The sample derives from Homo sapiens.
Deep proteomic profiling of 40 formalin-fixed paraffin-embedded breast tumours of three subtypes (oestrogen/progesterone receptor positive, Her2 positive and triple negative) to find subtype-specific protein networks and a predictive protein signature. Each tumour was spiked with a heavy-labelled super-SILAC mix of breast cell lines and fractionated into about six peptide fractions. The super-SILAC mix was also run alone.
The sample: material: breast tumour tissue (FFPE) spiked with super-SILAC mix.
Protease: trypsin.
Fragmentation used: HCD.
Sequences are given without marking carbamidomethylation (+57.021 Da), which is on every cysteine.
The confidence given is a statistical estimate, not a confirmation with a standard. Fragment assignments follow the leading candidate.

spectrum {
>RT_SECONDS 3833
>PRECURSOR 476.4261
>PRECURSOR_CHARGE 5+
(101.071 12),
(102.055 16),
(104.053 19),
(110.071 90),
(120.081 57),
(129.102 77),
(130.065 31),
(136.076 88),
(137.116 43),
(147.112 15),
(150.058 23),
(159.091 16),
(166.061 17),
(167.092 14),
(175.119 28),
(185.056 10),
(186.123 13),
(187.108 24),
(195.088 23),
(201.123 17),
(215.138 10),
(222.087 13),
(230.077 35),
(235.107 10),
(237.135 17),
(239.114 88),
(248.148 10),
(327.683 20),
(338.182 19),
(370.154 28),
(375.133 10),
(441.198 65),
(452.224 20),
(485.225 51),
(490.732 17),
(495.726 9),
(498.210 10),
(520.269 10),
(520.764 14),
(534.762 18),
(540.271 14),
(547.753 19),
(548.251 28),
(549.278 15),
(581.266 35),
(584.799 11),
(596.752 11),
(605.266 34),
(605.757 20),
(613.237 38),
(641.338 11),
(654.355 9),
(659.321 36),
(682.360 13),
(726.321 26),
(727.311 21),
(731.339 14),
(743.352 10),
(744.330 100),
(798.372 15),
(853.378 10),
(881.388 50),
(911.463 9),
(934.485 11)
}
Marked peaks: 175.119 y1 | 338.182 y2 | 452.224 y3 | 581.266 y4 | 744.330 y5 | 881.388 y6 | 441.198 y6^2 | 490.732 y7^2 | 547.753 y8^2 | 605.266 y9^2 | 239.114 b2 | 370.154 b3 | 498.210 b4 | 613.237 b5 | 726.321 b6 | 485.225 b8^2 | 534.762 b9^2 | 596.752 y9-NH3^2 | 201.123 int VT | 230.077 int N(+0.98)N | 237.135 int VH | 375.133 int MQD | 101.071 imm(Q) | 102.055 imm(E) | 104.053 imm(M) | 110.071 imm(H) | 136.076 imm(Y)
Sequences that fit:
* THMQDLKDVTN(+0.98)NVHYENYR | 0.70
* THMQDLKDVTNN(+0.98)VHYENYR | 0.25
The doubt is over which residue is modified.
Organism: Homo sapiens
Precursor neutral mass: 2377.094 Da